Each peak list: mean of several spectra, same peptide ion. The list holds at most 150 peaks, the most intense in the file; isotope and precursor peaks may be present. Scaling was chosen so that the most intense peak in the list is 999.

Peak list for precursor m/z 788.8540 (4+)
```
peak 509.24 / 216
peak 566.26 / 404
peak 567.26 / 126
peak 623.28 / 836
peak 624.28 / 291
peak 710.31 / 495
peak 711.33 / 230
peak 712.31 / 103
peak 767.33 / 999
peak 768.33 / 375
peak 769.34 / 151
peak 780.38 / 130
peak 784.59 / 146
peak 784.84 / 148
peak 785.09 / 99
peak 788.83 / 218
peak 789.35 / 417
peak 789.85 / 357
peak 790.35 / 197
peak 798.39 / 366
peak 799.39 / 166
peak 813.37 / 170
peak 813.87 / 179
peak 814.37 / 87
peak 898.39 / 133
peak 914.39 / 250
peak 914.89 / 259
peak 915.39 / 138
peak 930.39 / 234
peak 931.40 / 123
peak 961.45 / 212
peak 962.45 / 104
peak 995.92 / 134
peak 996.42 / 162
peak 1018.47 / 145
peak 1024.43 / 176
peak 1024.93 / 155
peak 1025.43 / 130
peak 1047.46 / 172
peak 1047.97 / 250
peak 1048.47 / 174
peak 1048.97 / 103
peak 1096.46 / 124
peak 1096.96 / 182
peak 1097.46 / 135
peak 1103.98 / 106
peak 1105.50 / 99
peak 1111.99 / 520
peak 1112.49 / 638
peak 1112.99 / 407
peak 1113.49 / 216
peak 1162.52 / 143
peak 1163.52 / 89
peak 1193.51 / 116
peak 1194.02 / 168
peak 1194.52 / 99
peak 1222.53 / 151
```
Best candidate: KPQVEESYGSGYGSRPQGGEEYGSGGGGYGR
Reliability: 90%
Modifications: none
Cleavages seen: 14 of 30
Ion assignments: 509.24: y5, 566.26: y6, 567.26: y6 iso1, 623.28: y7, 624.28: y7 iso1, 710.31: y8, 767.33: y9, 768.33: y9 iso1, 769.34: y9 iso2, 780.38: b7-H2O, 784.59: precursor-NH3++++, 784.84: precursor-NH3++++ iso1, 785.09: precursor-NH3++++ iso2, 788.83: precursor++++, 798.39: b7, 799.39: b7 iso1, 813.37: b15++, 813.87: b15++ iso1, 814.37: b15++ iso2, 914.39: y19++, 914.89: y19++ iso1, 915.39: y19++ iso2, 930.39: y10, 931.40: y10 iso1, 961.45: b8, 962.45: b8 iso1, 995.92: y20++, 996.42: y20++ iso1, 1018.47: b9, 1024.43: y21++, 1024.93: y21++ iso1, 1025.43: y21++ iso2, 1047.46: b20++, 1047.97: b20++ iso1, 1048.47: b20++ iso2, 1048.97: b20++ iso3, 1096.46: y23++, 1096.96: y23++ iso1, 1097.46: y23++ iso2, 1105.50: b10, 1111.99: b21++, 1112.49: b21++ iso1, 1112.99: b21++ iso2, 1113.49: b21++ iso3, 1162.52: b11, 1163.52: b11 iso1, 1193.51: b22++, 1194.02: b22++ iso1, 1194.52: b22++ iso2

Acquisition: Sample origin: Zea mays. Fragmented using CID.